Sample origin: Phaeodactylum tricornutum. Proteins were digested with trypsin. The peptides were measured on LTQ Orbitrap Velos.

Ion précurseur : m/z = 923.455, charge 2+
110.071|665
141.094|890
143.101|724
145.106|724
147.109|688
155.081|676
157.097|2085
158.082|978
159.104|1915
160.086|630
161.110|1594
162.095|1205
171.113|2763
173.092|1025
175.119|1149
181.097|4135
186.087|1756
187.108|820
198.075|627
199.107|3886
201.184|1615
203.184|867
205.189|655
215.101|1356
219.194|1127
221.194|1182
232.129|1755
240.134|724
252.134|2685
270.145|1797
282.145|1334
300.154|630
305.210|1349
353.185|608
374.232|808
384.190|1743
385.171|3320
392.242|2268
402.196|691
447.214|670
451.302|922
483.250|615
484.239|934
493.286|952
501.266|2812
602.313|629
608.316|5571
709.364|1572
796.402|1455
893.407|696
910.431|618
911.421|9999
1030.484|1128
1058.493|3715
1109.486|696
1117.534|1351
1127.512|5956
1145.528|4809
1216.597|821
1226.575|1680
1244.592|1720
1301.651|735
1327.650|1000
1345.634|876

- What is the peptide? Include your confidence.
  (itraq8)-STDTSDFSVTPTANV
Reliability: 99%
Not ruled out: none

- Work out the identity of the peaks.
  internal TA-18: 155.081
internal TP-28: 171.113
internal TA: 173.092
internal TP-18: 181.097
internal AN: 186.087
internal SV: 187.108
internal TP: 199.107
y2-17: 215.101
y2: 232.129
internal PTA-18: 252.134
internal PTA: 270.145
internal TPT-18: 282.145
internal TPT: 300.154
cleaved tag: 305.210
internal PTAN: 384.190
b1: 392.242
y5-18: 483.250
y5-17: 484.239
b2: 493.286
y5: 501.266
y6: 602.313
b3: 608.316
b4: 709.364
b5: 796.402
b6-18: 893.407
b6: 911.421
b7: 1058.493
a8: 1117.534
b8-18: 1127.512
b8: 1145.528
a9: 1216.597
b9-18: 1226.575
b9: 1244.592
b10-18: 1327.650
b10: 1345.634

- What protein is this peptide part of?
  Ribulose bisphosphate carboxylase large chain (rbcL, Q9TK52), residues 476 to 490.

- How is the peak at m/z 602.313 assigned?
  For m/z 602.313, the assignment is y6: the last 6 residues (TPTANV), charge 1+.

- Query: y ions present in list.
  y2, y5 and y6.